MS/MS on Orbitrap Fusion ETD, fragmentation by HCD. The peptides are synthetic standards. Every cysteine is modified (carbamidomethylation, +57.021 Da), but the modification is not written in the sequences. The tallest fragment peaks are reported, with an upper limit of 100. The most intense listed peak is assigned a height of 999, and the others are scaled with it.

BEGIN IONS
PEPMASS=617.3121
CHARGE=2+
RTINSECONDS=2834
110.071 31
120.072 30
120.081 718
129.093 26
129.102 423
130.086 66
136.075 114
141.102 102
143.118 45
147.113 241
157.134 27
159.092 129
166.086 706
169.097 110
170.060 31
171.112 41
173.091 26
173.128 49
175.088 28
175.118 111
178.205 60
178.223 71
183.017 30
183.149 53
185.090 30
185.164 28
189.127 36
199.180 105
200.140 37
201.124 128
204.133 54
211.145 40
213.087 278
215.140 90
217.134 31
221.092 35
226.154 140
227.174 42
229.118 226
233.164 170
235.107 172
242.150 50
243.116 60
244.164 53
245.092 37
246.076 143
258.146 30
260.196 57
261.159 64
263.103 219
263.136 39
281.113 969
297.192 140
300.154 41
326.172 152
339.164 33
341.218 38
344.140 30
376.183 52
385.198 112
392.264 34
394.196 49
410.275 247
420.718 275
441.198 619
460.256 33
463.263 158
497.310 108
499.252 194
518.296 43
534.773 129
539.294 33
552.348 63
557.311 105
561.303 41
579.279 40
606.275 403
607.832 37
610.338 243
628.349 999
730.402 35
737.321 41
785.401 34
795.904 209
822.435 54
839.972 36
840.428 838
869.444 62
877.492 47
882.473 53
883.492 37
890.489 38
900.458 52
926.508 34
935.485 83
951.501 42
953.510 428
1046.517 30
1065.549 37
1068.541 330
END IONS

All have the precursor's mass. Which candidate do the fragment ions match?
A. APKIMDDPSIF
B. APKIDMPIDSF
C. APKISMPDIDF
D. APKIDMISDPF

Choice C, APKISMPDIDF.

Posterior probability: 99%
Fragment ions: 628.349 [b6], 281.113 [y2], 840.428 [b8], 120.081 [imm(F)], 166.086 [y1], 441.198 [int. PDID], 953.510 [b9], 606.275 [y5], 1068.541 [b10], 213.087 [int. PD], 420.718 [b8^2], 410.275 [b4], 610.338 [b6-H2O], 229.118 [int. DI], 263.103 [y2-H2O], 326.172 [int. PDI], 226.154 [int. PK], 297.192 [b3], 534.773 [b10^2], 201.124 [int. IS], 169.097 [b2], 497.310 [b5], 557.311 [int. PKISM], 141.102 [a2], 376.183 [y3-H2O], 394.196 [y3], 173.128 [int. IS-CO], 737.321 [y6], 392.264 [b4-H2O], 460.256 [int. KISM], 344.140 [int. DID], 185.090 [int. PD-CO]